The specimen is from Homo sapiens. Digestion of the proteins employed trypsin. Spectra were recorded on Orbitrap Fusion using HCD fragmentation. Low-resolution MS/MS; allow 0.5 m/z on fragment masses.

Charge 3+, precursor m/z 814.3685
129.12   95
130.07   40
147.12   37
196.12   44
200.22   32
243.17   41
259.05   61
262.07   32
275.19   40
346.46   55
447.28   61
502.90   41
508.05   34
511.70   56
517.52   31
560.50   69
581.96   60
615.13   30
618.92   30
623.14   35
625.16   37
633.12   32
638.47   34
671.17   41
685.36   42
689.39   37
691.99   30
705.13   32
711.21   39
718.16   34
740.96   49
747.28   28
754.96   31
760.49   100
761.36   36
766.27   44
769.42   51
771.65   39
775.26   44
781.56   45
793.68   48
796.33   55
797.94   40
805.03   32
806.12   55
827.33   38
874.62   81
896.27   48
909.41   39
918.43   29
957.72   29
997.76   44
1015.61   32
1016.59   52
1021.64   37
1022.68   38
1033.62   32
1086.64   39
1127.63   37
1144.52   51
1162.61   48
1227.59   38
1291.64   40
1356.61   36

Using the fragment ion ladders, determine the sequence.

The precursor's neutral mass is 2440.084 Da, given m/z 814.3685 and charge 3+.

Stepping through the y ions from the C-terminus, beginning from water plus a proton (19.018):
y1 147.12: +128.10 = K/Q
y2 275.19: +128.07 = K/Q
y3 346.46: +71.27 = A
y4 447.28: +100.82 = T
y5 560.50: +113.22 = L/I
y6 689.39: +128.89 = E
y7 760.49: +71.10 = A
y8 874.62: +114.13 = N
y9 1021.64: +147.02 = perhaps F, or M(+15.99)
Gap from the last y ion to MH+: 1419.45 = residues left unassigned

b series, reading in from the N-terminus, initial value a proton (1.007):
b 918.43: +917.42 = residues left unassigned
b 1033.62: +115.19 = D
b 1162.61: +128.99 = E
b 1291.64: +129.03 = E

From b 1291.64, y 1021.64 and the neutral mass: 128.82 = E

That gives [gap 917.42]DEEE[gap 147.02]NAELTA(K/Q)(K/Q); these steps do not settle the rest. L stands for leucine or isoleucine, which have the same mass.

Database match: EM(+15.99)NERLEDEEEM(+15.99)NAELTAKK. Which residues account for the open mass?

917.42 Da is EM(+15.99)NERLE, whose residues add up to 917.391.
147.02 Da is M(+15.99), whose residues add up to 147.035.
Total: 2440.073 Da calculated, 2440.084 Da from the precursor.

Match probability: 99%
What each peak is: 147.12 [y1], 275.19 [y2], 346.46 [y3], 447.28 [y4], 517.52 [b8²⁺], 560.50 [y5], 581.96 [b9²⁺], 689.39 [y6], 705.13 [y12²⁺], 711.21 [b11²⁺], 760.49 [y7], 761.36 [y7+i], 827.33 [y14²⁺], 874.62 [y8], 918.43 [b7], 1021.64 [y9], 1033.62 [b8], 1162.61 [b9], 1291.64 [b10]